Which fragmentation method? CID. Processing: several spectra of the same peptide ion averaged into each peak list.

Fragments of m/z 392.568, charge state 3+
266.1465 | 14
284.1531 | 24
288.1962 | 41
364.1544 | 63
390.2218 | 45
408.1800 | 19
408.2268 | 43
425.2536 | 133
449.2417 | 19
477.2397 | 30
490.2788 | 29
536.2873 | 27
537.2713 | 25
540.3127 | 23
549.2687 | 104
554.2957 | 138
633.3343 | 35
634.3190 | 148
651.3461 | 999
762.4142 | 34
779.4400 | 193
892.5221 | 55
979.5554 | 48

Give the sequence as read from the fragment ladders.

Precursor (3+) at m/z 392.568: neutral mass 1174.682 Da.

y ions, from the C-terminus, starting at water plus a proton (19.018):
y2 288.1962: +269.1784 = possibly L/I + R (order not shown)
y3 425.2536: +137.0574 = H
y4 554.2957: +129.0421 = E
y5 651.3461: +97.0504 = P
y6 779.4400: +128.0939 = K
y7 892.5221: +113.0821 = L/I
y8 979.5554: +87.0333 = S
What remains between the final y ion and the whole peptide (MH+)? 196.13 = possibly P + V (order not shown)

Reading, N- to C-terminus: [196.13 Da]SLKPEH[269.1784 Da] (unresolved stretches are given as masses). Read L as L or I.

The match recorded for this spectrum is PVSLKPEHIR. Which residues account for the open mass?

The gap of 196.13 is PV, calculated 196.121.
The gap of 269.1784 is IR, calculated 269.185.
The peptide's calculated mass is 1174.682 Da.

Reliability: high
Ions assigned: b3-H2O at 266.1465, b3 at 284.1531, y2 at 288.1962, internal-PEH at 364.1544, y6++ at 390.2218, y3-NH3 at 408.2268, y3 at 425.2536, internal-PEHI at 477.2397, y8++ at 490.2788, y4-H2O at 536.2873, y4-NH3 at 537.2713, y4 at 554.2957, y5-H2O at 633.3343, y5-NH3 at 634.3190, y5 at 651.3461, y6-NH3 at 762.4142, y6 at 779.4400, y7 at 892.5221, y8 at 979.5554